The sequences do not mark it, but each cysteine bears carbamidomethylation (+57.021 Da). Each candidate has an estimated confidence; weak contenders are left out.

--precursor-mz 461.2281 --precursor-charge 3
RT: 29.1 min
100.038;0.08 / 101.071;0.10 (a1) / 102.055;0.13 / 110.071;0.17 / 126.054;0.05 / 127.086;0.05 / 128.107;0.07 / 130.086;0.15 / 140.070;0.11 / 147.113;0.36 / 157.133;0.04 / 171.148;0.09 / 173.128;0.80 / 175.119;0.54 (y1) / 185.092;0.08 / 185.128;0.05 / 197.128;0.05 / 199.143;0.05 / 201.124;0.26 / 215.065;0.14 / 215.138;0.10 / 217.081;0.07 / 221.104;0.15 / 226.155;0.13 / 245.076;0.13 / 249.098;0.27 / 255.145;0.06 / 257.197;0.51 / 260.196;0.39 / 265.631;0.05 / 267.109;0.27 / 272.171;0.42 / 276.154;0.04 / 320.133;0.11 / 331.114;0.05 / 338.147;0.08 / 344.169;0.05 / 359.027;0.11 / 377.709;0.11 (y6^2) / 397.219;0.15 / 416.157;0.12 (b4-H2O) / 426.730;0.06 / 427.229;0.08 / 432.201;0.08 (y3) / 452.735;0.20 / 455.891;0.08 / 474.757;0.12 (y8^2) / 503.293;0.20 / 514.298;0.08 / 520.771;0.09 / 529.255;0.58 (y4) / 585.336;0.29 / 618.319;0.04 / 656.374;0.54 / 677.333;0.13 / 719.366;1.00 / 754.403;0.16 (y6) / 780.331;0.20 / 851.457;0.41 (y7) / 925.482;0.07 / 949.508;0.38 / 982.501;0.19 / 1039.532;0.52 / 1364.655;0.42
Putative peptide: QTGM(+15.99)PPPKPPCR
Confidence: high
Also possible: -
Mods: oxidation on M4
Calculated monoisotopic mass: 1380.6642 Da
Error: -1.3 ppm
Share of listed intensity explained: 18%
Cleavages seen: 6 of 11
Protein: GH11706p (Dmel\CG14355, Q9VFM5)
Organism: Drosophila melanogaster
Order not shown by the fragments: Q1-M4, P7-K8, P10-C11
Probable co-eluting peptide: EHAALEPR [z=2] - 267.109 b2, 272.171 y2, 338.147 b3, 514.298 y4, 585.336 y5, 656.374 y6

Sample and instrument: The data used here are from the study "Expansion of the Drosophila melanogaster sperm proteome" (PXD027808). Taxon: Drosophila melanogaster. Sample details: strain: w1118; material: sperm from seminal vesicles; time: 7 days old; medium: cornmeal medium. The protease here was trypsin. Spectrometer: Q Exactive.